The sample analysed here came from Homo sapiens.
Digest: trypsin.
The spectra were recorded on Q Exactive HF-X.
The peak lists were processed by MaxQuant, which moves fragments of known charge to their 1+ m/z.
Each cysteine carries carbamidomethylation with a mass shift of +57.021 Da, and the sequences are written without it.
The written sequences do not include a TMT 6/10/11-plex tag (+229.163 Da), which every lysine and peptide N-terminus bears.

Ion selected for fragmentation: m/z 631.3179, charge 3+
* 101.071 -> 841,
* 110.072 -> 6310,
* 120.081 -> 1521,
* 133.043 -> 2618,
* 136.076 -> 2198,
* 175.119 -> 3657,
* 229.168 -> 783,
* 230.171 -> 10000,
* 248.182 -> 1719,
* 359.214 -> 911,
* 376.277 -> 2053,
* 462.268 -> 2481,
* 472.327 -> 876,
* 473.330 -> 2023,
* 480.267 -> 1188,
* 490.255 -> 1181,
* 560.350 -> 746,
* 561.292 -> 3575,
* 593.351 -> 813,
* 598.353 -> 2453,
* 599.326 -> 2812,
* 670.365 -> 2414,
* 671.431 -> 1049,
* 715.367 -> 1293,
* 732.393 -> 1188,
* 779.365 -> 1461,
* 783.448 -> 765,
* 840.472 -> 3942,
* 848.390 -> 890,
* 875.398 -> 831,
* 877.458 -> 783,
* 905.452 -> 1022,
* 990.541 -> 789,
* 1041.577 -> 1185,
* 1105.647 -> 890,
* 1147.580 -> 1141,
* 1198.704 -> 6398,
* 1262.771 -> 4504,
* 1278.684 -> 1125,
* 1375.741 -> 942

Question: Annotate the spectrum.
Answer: 110.072 = immonium H; 133.043 = immonium C(cam); 175.119 = y1; 230.171 = cleaved tag; 359.214 = b1; 462.268 = y4; 490.255 = b2; 561.292 = b3; 599.326 = y5; 670.365 = y6; 715.367 = b5-CH4SO; 779.365 = b5; 783.448 = y7; 840.472 = y8; 875.398 = b6-CH4SO

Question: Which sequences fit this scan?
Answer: EMAAM(ox)CLGLAHSLSR
How sure: very high

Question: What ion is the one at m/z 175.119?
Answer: For m/z 175.119, the assignment is y1: the last residue (R), charge 1+.

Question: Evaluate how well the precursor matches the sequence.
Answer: The m/z should be 631.3178 in theory, so the error is +0.1 ppm.